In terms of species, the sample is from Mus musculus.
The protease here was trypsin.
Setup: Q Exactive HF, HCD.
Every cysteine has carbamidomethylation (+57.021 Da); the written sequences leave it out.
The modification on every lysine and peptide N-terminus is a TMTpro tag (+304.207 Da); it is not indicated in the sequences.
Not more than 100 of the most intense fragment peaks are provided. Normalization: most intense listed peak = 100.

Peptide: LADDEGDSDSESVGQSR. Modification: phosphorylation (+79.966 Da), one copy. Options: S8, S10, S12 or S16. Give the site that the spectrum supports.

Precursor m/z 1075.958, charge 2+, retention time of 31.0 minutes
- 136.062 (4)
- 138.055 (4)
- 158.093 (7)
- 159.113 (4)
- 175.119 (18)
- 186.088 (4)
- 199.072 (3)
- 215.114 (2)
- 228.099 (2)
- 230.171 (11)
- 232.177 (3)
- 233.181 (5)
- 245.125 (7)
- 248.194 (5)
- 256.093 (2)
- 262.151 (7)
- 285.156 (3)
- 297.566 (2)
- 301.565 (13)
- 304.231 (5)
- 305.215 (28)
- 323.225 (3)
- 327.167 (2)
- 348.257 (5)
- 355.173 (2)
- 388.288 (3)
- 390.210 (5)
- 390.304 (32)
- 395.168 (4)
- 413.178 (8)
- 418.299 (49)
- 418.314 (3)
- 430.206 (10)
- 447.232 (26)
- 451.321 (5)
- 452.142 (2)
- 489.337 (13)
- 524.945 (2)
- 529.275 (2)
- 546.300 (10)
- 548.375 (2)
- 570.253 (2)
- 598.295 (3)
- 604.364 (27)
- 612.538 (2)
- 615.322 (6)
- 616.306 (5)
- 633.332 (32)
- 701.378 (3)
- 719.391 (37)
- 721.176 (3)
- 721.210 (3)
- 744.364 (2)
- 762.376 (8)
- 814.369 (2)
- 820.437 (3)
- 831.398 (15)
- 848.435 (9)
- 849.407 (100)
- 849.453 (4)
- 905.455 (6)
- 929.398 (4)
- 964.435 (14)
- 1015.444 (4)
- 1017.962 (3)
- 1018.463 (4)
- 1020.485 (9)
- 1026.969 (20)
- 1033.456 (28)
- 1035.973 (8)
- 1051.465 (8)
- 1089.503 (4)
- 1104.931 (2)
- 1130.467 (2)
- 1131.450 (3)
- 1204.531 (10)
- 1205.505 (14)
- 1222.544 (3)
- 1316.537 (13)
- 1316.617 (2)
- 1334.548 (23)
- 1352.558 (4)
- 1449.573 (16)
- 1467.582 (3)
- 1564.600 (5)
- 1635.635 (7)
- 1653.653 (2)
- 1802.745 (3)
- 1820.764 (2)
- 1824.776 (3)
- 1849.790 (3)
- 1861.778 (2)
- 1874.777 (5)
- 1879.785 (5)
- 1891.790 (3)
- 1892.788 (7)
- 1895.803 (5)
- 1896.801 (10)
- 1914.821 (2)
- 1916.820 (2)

The modified site is S8, giving LADDEGDS[Phospho]DSESVGQSR. y8 at 849.407 and y9 at 964.435 can be explained by S8 but not by S10. Agreement with y6 at 633.332, y8 at 849.407 and y9 at 964.435 is found for S8 but not for S12. Localization to S8 is in line with y4 at 447.232, y6 at 633.332 and y8 at 849.407; localization to S16 is not.

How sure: probable, 95%
Peak labels:
y1 175.119
y2 262.151
y3 390.210
y4 447.232
y5 546.300
y6 633.332
y7 762.376
y8 849.407
y9 964.435
b1 418.299
b2 489.337
b3 604.364
b4 719.391
b5 848.435
b6 905.455
b7 1020.485
y1-NH3 158.093
y2-NH3 245.125
y4-NH3 430.206
y5-NH3 529.275
y6-H2O 615.322
y6-NH3 616.306
y7-H2O 744.364
y8-H2O 831.398
y10-H3PO4 1033.456
y12-H3PO4 1205.505
y13-H3PO4 1334.548
y14-H3PO4 1449.573
y15-H3PO4 1564.600
y16-H3PO4 1635.635
b4-H2O 701.378
b8-H3PO4 1089.503
b9-H3PO4 1204.531
a1 390.304
a5 820.437
precursor-H3PO4^2 1026.969
int GQ 186.088
int VGQ 285.156
tag ion 305.215